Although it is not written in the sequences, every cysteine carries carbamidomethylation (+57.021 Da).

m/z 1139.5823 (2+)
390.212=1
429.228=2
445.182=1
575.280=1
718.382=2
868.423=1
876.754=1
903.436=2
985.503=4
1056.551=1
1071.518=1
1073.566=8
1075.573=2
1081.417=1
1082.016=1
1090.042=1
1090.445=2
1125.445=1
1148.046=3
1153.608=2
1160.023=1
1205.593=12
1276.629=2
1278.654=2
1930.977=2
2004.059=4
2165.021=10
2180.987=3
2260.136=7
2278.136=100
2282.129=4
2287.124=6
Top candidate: QFGIEITNVAPGDFATNIASGR
Confidence: 60%
Also possible: other, probability 40%
Precursor neutral mass: 2277.150 Da
Fragment annotation: y4 = 390.212 | b5 = 575.280 | y7 = 718.382 | b9-NH3 = 985.503 | b10-NH3 = 1056.551 | b10 = 1073.566 | b11-NH3 = 1153.608 | y12 = 1205.593 | y13 = 1276.629 | precursor = 2278.136

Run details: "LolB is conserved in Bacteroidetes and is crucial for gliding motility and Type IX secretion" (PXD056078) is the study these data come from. The sample comes from Flavobacterium johnsoniae. The proteins underwent trypsin digestion. Instrument of acquisition: timsTOF Pro.